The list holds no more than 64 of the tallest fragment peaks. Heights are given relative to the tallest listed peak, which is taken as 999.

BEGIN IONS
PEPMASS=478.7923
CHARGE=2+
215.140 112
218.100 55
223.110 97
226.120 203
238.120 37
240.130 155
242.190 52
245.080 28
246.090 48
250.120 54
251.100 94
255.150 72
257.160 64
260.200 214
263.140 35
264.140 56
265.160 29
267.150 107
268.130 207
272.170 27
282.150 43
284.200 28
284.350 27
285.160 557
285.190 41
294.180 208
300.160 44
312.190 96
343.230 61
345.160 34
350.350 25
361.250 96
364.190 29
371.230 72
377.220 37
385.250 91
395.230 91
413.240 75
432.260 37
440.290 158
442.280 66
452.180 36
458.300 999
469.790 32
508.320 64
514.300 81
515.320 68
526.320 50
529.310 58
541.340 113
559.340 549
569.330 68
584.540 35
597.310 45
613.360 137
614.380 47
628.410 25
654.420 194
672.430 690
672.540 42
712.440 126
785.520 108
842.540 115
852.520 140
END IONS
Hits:
* NGLLTPTLK - near certain
PTMs: none | Formula: C43H77N11O13 | Precursor mass error: -0.2 ppm | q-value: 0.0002 | Neutral mass: 955.570 Da | Order not fixed by the main ion series: L8-K9
Peak identities: 215.14: int(LT) | 242.19: y2-H2O | 257.16: a3 | 260.20: y2 | 267.15: b3-H2O | 268.13: b3-NH3 | 284.20: int(GLL) | 285.16: b3 | 300.16: int(TPT) | 343.23: y3-H2O | 361.25: y3 | 385.25: int(GLLT) | 413.24: int(LTPT) | 440.29: y4-H2O | 458.30: y4 | 469.79: prec-H2O++ | 541.34: y5-H2O | 559.34: y5 | 654.42: y6-H2O | 672.43: y6 | 785.52: y7 | 842.54: y8

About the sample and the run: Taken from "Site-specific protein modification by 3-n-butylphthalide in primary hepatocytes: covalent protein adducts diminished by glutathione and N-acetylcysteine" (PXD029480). Sample organism: Rattus norvegicus. Enzyme: trypsin. The instrument in this experiment was Q Exactive HF-X.